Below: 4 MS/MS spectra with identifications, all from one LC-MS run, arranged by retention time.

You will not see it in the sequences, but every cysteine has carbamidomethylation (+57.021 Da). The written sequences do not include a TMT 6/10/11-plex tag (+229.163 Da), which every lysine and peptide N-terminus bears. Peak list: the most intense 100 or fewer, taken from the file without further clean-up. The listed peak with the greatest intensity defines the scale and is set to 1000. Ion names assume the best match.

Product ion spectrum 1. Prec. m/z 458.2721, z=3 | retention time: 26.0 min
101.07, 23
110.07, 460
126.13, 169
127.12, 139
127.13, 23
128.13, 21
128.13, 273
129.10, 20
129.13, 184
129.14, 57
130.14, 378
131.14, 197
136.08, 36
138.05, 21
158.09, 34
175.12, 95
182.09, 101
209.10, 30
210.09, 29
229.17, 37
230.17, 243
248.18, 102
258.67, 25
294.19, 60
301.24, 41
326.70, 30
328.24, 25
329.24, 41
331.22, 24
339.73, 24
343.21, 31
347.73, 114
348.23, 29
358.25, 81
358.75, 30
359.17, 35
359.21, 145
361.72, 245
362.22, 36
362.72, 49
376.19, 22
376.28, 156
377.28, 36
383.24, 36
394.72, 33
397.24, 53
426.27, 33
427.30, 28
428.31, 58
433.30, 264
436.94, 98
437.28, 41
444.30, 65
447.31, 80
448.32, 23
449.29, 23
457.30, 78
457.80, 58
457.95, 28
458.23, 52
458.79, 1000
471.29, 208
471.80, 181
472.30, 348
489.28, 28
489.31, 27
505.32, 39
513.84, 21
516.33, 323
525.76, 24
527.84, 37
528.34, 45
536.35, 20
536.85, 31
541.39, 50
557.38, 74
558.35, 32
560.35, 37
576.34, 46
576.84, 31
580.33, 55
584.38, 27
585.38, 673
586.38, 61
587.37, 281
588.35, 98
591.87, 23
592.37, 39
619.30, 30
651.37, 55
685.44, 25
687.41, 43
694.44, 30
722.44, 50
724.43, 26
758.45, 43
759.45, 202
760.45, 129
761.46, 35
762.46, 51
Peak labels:
m/z 585.38: b3
m/z 110.07: imm(H)
m/z 130.14: reporter
m/z 472.30: b2
m/z 516.33: y3-CH4SO
m/z 587.37: y4-CH4SO
m/z 128.13: reporter
m/z 433.30: y2
m/z 361.72: b4++
m/z 230.17: intact tag
m/z 131.14: reporter
m/z 129.13: reporter
m/z 126.13: reporter
m/z 376.28: y1
m/z 359.21: b1
m/z 127.12: reporter
m/z 436.94: parent-CH4SO+++
m/z 557.38: a3
m/z 444.30: a2
m/z 586.38: b3 isotope
m/z 129.14: reporter
m/z 651.37: y4
m/z 580.33: y3
m/z 397.24: b5++
m/z 722.44: b4
m/z 362.72: y5-CH4SO++
m/z 437.28: parent-CH4SO+++ isotope
m/z 377.28: y1 isotope
m/z 362.22: b4++ isotope
m/z 394.72: y5++
m/z 694.44: a4
m/z 209.10: HA internal
m/z 724.43: y5-CH4SO
m/z 331.22: a1
m/z 127.13: reporter
m/z 128.13: reporter
Candidate peptides:
1. EILHAM[+15.9949]GK (99%)
Monoisotopic mass: 1371.7950 Da; Protein: Amine oxidase (MAOB, A0ABI7VS46)

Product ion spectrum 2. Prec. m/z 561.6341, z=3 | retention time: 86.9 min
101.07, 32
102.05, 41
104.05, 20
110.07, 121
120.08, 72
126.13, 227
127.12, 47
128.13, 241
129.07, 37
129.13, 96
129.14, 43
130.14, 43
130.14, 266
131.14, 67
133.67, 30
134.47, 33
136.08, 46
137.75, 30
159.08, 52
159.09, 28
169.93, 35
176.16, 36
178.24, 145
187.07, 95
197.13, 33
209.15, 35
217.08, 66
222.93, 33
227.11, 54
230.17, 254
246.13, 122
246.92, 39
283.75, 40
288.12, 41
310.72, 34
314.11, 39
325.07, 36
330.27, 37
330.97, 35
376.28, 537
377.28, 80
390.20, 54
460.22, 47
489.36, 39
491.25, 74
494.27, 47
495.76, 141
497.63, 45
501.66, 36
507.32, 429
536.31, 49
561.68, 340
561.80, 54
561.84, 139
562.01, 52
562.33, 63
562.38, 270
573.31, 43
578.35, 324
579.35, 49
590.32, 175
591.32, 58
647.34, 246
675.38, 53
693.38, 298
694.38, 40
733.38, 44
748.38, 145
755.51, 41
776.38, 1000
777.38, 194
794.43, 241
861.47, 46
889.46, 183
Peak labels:
m/z 776.38: b5
m/z 376.28: y1
m/z 507.32: y2
m/z 578.35: y3
m/z 693.38: y4
m/z 130.14: reporter
m/z 230.17: intact tag
m/z 647.34: b4
m/z 794.43: y5
m/z 128.13: reporter
m/z 126.13: reporter
m/z 777.38: b5 isotope
m/z 889.46: b6
m/z 590.32: b3
m/z 748.38: a5
m/z 129.13: reporter
m/z 187.07: GE internal
m/z 377.28: y1 isotope
m/z 491.25: b2
m/z 131.14: reporter
m/z 217.08: TD internal
m/z 591.32: b3 isotope
m/z 390.20: b1
m/z 159.08: GE-CO internal
m/z 579.35: y3 isotope
m/z 127.12: reporter
m/z 861.47: a6
m/z 130.14: reporter
m/z 129.14: reporter
m/z 102.05: imm(E)
m/z 288.12: TDA internal
m/z 694.38: y4 isotope
m/z 104.05: imm(M)
Candidate peptides:
1. CTVGEITDAMK (99%)
Monoisotopic mass: 1681.8785 Da; Protein: Methylmalonyl-CoA mutase, mitochondrial (MMUT, A0ABI7YG47)

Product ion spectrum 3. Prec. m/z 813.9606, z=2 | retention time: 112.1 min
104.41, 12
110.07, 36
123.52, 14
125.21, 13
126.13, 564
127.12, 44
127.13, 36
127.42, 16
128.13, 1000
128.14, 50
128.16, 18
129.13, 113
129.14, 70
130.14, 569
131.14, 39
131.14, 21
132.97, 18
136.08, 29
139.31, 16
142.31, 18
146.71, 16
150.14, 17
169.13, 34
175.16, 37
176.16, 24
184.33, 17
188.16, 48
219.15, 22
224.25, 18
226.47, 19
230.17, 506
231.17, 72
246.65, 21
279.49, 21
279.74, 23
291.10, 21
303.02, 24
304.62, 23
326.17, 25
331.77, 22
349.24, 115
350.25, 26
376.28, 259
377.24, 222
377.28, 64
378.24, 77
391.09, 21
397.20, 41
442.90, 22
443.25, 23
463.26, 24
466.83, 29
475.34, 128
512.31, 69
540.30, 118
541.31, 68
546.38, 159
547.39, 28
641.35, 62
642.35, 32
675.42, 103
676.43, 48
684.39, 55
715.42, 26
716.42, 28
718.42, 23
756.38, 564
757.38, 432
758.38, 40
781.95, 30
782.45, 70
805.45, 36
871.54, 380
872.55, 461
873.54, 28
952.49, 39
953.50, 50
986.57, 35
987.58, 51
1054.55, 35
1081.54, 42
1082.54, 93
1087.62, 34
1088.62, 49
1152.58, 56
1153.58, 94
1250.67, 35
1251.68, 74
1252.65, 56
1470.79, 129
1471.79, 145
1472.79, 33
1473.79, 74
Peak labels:
m/z 128.13: reporter
m/z 130.14: reporter
m/z 126.13: reporter
m/z 756.38: b4
m/z 230.17: intact tag
m/z 757.38: b4 isotope
m/z 871.54: y6
m/z 376.28: y1
m/z 377.24: b1
m/z 546.38: y3
m/z 475.34: y2
m/z 540.30: b2
m/z 349.24: a1
m/z 129.13: reporter
m/z 675.42: y4
m/z 378.24: b1 isotope
m/z 231.17: intact tag isotope
m/z 129.14: reporter
m/z 512.31: a2
m/z 541.31: b2 isotope
m/z 377.28: y1 isotope
m/z 641.35: b3
m/z 1152.58: b8
m/z 128.14: reporter
m/z 676.43: y4 isotope
m/z 127.12: reporter
m/z 1081.54: b7
m/z 397.20: PVEA internal
m/z 758.38: b4 2nd isotope
m/z 131.14: reporter
m/z 952.49: b6
m/z 127.13: reporter
m/z 805.45: parent-NH3++
m/z 1250.67: y9
m/z 986.57: y7
m/z 1087.62: y8
m/z 642.35: b3 isotope
m/z 136.08: imm(Y)
m/z 547.39: y3 isotope
m/z 350.25: a1 isotope
m/z 326.17: PVE internal
m/z 131.14: reporter
Candidate peptides:
1. FYTDPVEAVK (99%)
Monoisotopic mass: 1625.9071 Da; Protein: Succinyl-CoA:3-ketoacid-coenzyme A transferase (OXCT1, A0ABI7Z1F6)

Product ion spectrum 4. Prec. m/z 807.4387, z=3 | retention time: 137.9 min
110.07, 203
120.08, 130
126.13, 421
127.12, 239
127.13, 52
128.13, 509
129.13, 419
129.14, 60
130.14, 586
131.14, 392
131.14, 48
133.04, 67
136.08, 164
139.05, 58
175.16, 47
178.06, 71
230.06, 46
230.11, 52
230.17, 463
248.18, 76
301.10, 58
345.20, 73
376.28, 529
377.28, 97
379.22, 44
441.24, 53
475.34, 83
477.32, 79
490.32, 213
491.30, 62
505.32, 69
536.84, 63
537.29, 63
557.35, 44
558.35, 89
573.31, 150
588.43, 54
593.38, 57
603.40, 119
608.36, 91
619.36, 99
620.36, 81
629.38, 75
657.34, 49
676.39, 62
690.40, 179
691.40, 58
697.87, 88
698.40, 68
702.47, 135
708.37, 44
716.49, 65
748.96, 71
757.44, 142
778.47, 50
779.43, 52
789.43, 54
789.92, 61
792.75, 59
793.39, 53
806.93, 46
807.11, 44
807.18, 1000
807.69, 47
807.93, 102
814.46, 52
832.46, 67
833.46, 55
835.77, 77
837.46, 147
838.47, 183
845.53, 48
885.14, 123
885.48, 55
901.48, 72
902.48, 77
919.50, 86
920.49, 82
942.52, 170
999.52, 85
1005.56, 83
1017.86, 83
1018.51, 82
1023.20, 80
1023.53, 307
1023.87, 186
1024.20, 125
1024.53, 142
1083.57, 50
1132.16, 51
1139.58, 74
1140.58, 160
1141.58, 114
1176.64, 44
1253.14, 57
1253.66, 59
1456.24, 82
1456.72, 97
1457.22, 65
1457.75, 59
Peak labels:
m/z 130.14: reporter
m/z 376.28: y1
m/z 128.13: reporter
m/z 230.17: intact tag
m/z 126.13: reporter
m/z 129.13: reporter
m/z 131.14: reporter
m/z 1023.53: y16-NH3++
m/z 127.12: reporter
m/z 490.32: y2
m/z 942.52: b7
m/z 757.44: b5
m/z 603.40: y3
m/z 377.28: y1 isotope
m/z 558.35: b3
m/z 1005.56: y6
m/z 629.38: b4
m/z 133.04: imm(C(cam))
m/z 716.49: y4
m/z 129.14: reporter
m/z 814.46: b6
m/z 127.13: reporter
m/z 845.53: y5
m/z 131.14: reporter
Candidate peptides:
1. QLSAQGQMTQLCELINK (98%)
Monoisotopic mass: 2419.2969 Da; Protein: COP9 signalosome complex subunit 3 (COPS3, A0ABI7Y860)

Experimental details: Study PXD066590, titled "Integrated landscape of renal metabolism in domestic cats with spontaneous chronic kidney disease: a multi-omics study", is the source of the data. Taxonomy: Felis catus. Protease used: trypsin. The experiment used Orbitrap Fusion Lumos as its mass spectrometer.